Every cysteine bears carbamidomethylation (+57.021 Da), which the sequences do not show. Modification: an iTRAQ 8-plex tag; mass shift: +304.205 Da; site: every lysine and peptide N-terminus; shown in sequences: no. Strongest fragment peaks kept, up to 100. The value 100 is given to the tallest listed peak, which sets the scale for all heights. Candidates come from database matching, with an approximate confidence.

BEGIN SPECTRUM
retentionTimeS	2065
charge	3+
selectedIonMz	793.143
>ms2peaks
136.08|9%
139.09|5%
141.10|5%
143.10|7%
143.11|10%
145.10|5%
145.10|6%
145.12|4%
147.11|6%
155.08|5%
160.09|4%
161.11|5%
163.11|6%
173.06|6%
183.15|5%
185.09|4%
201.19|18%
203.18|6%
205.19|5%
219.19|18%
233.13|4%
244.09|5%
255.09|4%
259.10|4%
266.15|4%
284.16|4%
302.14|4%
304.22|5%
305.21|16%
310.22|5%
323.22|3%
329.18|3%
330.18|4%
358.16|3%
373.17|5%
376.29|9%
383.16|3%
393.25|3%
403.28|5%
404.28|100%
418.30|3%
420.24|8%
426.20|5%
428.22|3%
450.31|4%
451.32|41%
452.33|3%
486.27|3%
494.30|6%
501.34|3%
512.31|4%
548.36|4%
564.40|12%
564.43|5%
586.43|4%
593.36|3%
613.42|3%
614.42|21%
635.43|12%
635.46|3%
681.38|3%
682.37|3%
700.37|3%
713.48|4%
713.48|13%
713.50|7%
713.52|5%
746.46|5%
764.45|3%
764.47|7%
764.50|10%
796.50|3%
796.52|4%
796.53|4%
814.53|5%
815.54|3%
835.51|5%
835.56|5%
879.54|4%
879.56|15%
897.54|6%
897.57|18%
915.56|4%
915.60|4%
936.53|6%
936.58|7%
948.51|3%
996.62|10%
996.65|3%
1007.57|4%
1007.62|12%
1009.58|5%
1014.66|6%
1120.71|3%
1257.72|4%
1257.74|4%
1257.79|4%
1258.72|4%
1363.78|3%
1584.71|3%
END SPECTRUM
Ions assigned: y1 451.32, y2 564.40, y3 635.43, y4 764.50, y5 835.51, y6 936.58, y7 1007.62, y11 1363.78, b1 404.28, b2 501.34, b3 614.42, b4 713.48, b5 814.53, b7 1014.66, b10 1257.74, y4-18 746.46, b5-18 796.52, b6-18 897.57, b7-18 996.65, a1 376.29, a3 586.43, internal N[Deamidated]G 173.06, internal N[Deamidated]GA 244.09, internal PIV 310.22, internal TVN[Deamidated]G 373.17
Proposed peptide: VPIVTTVN[Deamidated]GAIATAEAIK
ID confidence: 90%
Other possibilities: none close
Mods: deamidation on N8
Calculated mass: 2376.4089 Da
Matched intensity: 45%
Backbone bonds with an ion: 14 of 17

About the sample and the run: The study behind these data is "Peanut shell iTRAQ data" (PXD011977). The sample was sourced from Arachis hypogaea. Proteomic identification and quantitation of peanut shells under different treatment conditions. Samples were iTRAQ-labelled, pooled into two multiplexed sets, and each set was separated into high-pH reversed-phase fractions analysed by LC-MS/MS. iTRAQ-labelled peptides pooled, fractionated by high-pH (pH 9.8) reversed-phase HPLC on a Prominence system, fractions analysed on a TripleTOF 5600. Digest: trypsin. The data come from TripleTOF 5600.